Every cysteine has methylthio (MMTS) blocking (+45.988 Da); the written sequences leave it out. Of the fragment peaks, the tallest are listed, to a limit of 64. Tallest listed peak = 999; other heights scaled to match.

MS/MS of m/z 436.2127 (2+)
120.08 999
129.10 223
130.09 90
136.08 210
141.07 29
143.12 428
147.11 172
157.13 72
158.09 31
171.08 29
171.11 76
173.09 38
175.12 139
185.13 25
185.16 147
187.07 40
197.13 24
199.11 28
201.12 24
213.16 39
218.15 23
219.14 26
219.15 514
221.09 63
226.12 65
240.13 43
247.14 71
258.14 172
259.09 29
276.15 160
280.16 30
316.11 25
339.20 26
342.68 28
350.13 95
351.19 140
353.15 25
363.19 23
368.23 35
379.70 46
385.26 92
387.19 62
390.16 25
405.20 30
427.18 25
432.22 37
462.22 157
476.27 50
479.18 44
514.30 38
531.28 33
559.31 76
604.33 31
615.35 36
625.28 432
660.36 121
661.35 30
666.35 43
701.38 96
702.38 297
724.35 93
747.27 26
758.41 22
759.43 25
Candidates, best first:
- FVYGEEK (99%)
Formula: C41H58N8O13; Intensity explained: 57%; Cleavages seen: 6 of 6; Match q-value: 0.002; From protein: Ricin B lectin domain-containing protein (AXG93_4079s1000, A0A176VUP4); Observed mass: 870.411 Da; Residues the ladder does not order: none
Peak identities:
m/z 120.08: imm. F
m/z 129.10: y1-H2O
m/z 130.09: y1-NH3
m/z 136.08: imm. Y
m/z 147.11: y1
m/z 187.07: int GE
m/z 219.15: a2
m/z 221.09: int YG
m/z 247.14: b2
m/z 258.14: y2-H2O
m/z 259.09: int EE
m/z 276.15: y2
m/z 316.11: int GEE
m/z 350.13: int YGE
m/z 387.19: y3-H2O
m/z 405.20: y3
m/z 462.22: y4
m/z 479.18: int YGEE
m/z 625.28: y5
m/z 724.35: y6

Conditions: organism=Marchantia polymorpha. The digestion used trypsin. Run on Orbitrap Exploris 480, fragmented with HCD.